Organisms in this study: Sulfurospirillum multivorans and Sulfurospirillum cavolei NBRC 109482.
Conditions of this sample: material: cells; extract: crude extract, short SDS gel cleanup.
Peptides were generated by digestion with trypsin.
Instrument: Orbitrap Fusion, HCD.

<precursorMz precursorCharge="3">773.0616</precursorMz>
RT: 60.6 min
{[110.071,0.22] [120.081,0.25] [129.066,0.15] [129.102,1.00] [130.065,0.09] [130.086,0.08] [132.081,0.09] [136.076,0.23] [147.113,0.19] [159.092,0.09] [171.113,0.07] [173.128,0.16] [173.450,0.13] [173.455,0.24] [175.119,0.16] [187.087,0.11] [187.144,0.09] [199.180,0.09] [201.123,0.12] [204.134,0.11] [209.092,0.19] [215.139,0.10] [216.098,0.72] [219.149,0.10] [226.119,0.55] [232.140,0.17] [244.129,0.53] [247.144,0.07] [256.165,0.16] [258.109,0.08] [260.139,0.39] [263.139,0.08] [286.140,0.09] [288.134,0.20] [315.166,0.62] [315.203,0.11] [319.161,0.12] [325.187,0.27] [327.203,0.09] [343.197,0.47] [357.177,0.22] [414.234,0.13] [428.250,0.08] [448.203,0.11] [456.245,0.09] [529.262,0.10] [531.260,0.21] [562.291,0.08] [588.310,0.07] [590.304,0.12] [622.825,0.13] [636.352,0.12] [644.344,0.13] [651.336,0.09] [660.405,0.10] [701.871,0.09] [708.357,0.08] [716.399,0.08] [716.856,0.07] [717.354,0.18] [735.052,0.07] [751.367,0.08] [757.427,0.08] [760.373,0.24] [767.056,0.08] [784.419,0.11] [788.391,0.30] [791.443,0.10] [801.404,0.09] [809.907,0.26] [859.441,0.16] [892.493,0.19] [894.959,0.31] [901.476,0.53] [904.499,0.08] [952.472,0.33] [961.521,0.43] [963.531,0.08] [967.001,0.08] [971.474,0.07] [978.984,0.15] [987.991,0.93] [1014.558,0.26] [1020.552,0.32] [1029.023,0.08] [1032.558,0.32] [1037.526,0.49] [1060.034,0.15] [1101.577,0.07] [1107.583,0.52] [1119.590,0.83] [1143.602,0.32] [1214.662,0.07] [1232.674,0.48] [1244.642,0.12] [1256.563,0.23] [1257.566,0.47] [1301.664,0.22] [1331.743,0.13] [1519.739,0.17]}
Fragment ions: y1 (175.119), y6 (660.405), y7 (791.443), y8 (892.493), y9 (963.531), y10 (1020.552), y11 (1107.583), y12 (1244.642), y12^2 (622.825), y13 (1301.664), y13^2 (651.336), y14^2 (716.856), y15 (1519.739), y15^2 (760.373), y16^2 (809.907), y17^2 (859.441), y18^2 (894.959), y19^2 (952.472), y20^2 (987.991), y21^2 (1037.526), y22^2 (1101.577), b2 (244.129), b3 (343.197), b4 (414.234), b5 (529.262), y15-H2O^2 (751.367), y20-H2O^2 (978.984), b2-H2O (226.119), b3-H2O (325.187), a3 (315.203), precursor-H2O^3 (767.056), internal-SGA (216.098), internal-ADA (258.109), internal-VAD (286.140), internal-VADA (357.177), immonium H (110.071)
Peptide: DKVADAVVSMGHSGATMSLATLR
How sure: high
Chemical formula: C96H165N29O33S2; Precursor error: +2.7 ppm; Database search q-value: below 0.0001; Protein's organism: Sulfurospirillum multivorans